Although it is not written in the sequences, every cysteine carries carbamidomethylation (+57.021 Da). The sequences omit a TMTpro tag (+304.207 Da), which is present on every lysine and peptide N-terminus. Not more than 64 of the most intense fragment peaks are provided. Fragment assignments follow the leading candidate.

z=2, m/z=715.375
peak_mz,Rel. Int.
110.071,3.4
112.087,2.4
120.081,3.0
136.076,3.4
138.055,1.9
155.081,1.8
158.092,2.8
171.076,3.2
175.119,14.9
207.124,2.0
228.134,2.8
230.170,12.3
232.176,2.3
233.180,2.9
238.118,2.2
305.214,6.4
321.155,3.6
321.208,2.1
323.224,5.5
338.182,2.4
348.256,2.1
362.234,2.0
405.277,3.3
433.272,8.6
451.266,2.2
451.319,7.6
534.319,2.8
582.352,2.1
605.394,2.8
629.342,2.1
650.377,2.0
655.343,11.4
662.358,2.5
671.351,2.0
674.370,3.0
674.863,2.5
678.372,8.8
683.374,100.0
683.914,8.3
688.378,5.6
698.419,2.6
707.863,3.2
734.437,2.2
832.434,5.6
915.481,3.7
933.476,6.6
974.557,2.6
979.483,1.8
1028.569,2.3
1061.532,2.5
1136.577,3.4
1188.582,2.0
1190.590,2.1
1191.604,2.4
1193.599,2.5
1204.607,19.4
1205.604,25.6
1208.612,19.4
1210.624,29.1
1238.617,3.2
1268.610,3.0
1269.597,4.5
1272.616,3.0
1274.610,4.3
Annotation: R-NH3 immonium 112.09, Y immonium 136.08, y1-NH3 158.09, y1 175.12, whole tag 305.21, y2-NH3 321.16, y2 338.18, a1 405.28, b1 433.27, y3 451.27, b2 534.32, a4 650.38, b4 678.37, precursor-CH4SO++ 683.37, y6-CH4SO 688.38, y8-CH4SO 832.43, b7-CH4SO 915.48, y9-CH4SO 933.48, b7 979.48, b8-CH4SO 1028.57
Candidate: QTGSPGM[Oxidation]IYR - confident, 99%
Modifications: oxidation on M7; Calculated monoisotopic mass: 1428.7356 Da; Cleavages seen: 6 of 9; From protein: Isoform 2 of Voltage-gated potassium channel subunit beta-2 (KCNAB2, Q13303-2); Position in protein: 17-26; Taxon: Homo sapiens; Precursor neutral mass: 1428.735 Da

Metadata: Source species: Homo sapiens. Cleaved with trypsin. Instrument: Orbitrap Exploris 480 (fragmentation by HCD).